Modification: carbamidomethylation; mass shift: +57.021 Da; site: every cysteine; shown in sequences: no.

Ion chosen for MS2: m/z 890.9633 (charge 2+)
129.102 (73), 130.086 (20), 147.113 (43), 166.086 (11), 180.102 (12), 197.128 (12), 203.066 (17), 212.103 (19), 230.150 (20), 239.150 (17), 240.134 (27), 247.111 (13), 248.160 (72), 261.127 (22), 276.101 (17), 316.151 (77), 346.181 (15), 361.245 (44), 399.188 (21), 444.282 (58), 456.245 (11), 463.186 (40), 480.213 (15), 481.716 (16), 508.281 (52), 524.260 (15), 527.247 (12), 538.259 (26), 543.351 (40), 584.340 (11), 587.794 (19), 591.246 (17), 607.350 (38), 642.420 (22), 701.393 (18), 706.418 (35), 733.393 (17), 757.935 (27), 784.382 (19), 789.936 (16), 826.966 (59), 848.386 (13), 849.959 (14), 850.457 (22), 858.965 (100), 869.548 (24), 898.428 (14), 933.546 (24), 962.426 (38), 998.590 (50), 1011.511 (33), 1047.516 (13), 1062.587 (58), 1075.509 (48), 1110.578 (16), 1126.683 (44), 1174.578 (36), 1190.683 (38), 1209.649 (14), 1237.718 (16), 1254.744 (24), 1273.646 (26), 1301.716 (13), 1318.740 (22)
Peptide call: SDLM[Oxidation]QKENIVVM[Oxidation]LTK (prob. 99%)
Intensity explained: 86%
Bonds covered: 13 of 14
Neutral mass: 1779.912 Da
Residues the ladder does not order: S1-D2
Fragment matches: 129.102 [y1-H2O], 130.086 [y1-NH3], 147.113 [y1], 203.066 [b2], 230.150 [y2-H2O], 247.111 [int. VM[Oxidation]], 248.160 [y2], 261.127 [int. LM[Oxidation]], 276.101 [int. M[Oxidation]Q], 316.151 [b3], 346.181 [int. VVM[Oxidation]], 361.245 [y3], 399.188 [b4-CH4SO], 444.282 [y4-CH4SO], 456.245 [int. ENIV], 463.186 [b4], 481.716 [b8²⁺], 508.281 [y4], 527.247 [b5-CH4SO], 538.259 [b9²⁺], 543.351 [y5-CH4SO], 587.794 [b10²⁺], 591.246 [b5], 607.350 [y5], 642.420 [y6-CH4SO], 701.393 [y12-CH4SO²⁺], 706.418 [y6], 733.393 [y12²⁺], 757.935 [y13-CH4SO²⁺], 784.382 [b7-CH4SO], 789.936 [y13²⁺], 848.386 [b7], 858.965 [precursor-CH4SO²⁺], 869.548 [y8-CH4SO], 898.428 [b8-CH4SO], 933.546 [y8], 962.426 [b8], 998.590 [y9-CH4SO], 1011.511 [b9-CH4SO], 1047.516 [a9], 1062.587 [y9], 1075.509 [b9], 1110.578 [b10-CH4SO], 1126.683 [y10-CH4SO], 1174.578 [b10], 1190.683 [y10], 1209.649 [b11-CH4SO], 1254.744 [y11-CH4SO], 1273.646 [b11], 1301.716 [y11-NH3], 1318.740 [y11]

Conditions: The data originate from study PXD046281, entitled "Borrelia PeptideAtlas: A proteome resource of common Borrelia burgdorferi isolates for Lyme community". Biological source: Borreliella burgdorferi. Sample conditions: run type: fraction series; strain: B31-5A4; extract: total proteome, high pH reversed-phase fractionation; fraction: fraction 8.